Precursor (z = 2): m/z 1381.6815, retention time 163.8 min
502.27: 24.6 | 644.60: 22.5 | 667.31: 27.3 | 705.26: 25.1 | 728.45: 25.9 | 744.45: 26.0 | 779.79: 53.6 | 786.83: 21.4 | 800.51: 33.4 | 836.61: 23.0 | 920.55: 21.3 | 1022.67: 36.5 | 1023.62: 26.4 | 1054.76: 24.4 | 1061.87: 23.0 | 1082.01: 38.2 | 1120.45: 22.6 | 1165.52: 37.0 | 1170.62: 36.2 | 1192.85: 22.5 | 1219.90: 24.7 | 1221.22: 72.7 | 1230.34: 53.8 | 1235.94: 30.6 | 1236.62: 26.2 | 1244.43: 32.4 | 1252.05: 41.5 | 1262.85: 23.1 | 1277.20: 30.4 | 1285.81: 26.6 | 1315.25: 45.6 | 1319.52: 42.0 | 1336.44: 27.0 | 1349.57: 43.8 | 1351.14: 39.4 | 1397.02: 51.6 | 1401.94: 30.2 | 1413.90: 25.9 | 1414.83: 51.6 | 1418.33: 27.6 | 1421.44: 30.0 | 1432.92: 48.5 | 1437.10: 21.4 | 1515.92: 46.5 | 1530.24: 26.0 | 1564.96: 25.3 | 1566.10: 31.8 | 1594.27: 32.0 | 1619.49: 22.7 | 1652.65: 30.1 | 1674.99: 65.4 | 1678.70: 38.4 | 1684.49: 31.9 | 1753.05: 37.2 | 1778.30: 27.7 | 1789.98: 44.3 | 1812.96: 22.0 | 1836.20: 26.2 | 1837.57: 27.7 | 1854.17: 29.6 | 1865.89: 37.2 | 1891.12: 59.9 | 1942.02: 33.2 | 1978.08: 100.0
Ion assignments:
- 644.60: a7
- 1023.62: y9
- 1170.62: y10
- 1230.34: y22^2
- 1285.81: y11
- 1414.83: y12
- 1564.96: a15
- 1674.99: y14
- 1789.98: y15
- 1891.12: y16
- 1978.08: y17
Shortlist: {"GFVPASLISTDFIEDFSVFDGQ[Deamidated]TIR": 0.50}
Measured neutral mass: 2761.348 Da

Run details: Origin (species): Staphylococcus aureus subsp. aureus str. Newman. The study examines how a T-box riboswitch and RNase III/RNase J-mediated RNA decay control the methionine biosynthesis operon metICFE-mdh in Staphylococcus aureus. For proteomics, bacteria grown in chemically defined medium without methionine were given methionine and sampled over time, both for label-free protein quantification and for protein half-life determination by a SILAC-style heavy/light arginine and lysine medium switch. The sample: strain: Newman; material: cells; medium: chemically defined medium without methionine; treatment: methionine addition after methionine deprivation; dose: 10 mM methionine; time: 240 min after methionine addition; method: Orbitrap Elite, label-free. Digestion enzyme: trypsin. Note that fragmentation was by CID. Fragments were measured at unit resolution, so match them within 0.5 m/z.